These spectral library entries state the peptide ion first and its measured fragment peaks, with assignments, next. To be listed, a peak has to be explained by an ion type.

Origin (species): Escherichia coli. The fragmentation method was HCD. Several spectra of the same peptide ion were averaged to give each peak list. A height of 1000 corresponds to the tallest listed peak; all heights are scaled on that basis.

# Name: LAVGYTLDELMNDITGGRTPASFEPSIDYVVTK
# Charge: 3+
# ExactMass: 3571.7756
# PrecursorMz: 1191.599
|n|peak_mz|Rel. Int.|assignment|
|:---|:---|:---|:---|
|1|248.161|577|y2|
|2|263.140|156|int. YV|
|3|284.196|233|b3|
|4|304.129|182|int. GYT-H2O|
|5|320.160|154|int. VGY|
|6|322.140|281|int. GYT|
|7|341.219|368|b4|
|8|347.229|600|y3|
|9|391.197|197|int. AVGY|
|10|403.197|142|int. PASF|
|11|413.203|391|int. PSID|
|12|446.298|259|y4|
|13|476.287|408|a5|
|14|504.282|199|b5|
|15|576.266|161|int. PSIDY|
|16|587.320|257|b6-H2O|
|17|605.329|210|b6|
|18|609.362|720|y5|
|19|675.334|167|int. PSIDYV|
|20|724.388|275|y6|
|21|934.485|146|a9|
|22|962.491|468|b9|
|23|1013.018|412|y19++|
|24|1021.558|1000|y9|
|25|1069.562|372|y20++|
|26|1127.071|201|y21++|
|27|1150.599|180|y10|
|28|1184.100|477|y22++|
|29|1249.621|653|y23++|
|30|1297.661|173|y11|
|31|1306.162|396|y24++|
|32|1370.687|368|y25++|
|33|1384.698|170|y12|
|34|1428.194|686|y26++|
|35|1484.735|470|y27++|
|36|1526.743|148|y28-NH3++|
|37|1535.260|600|y28++|
|38|1552.788|258|y14|
|39|1616.790|172|y29++|
|40|1645.300|322|y30++|
Conf.: confident, 99%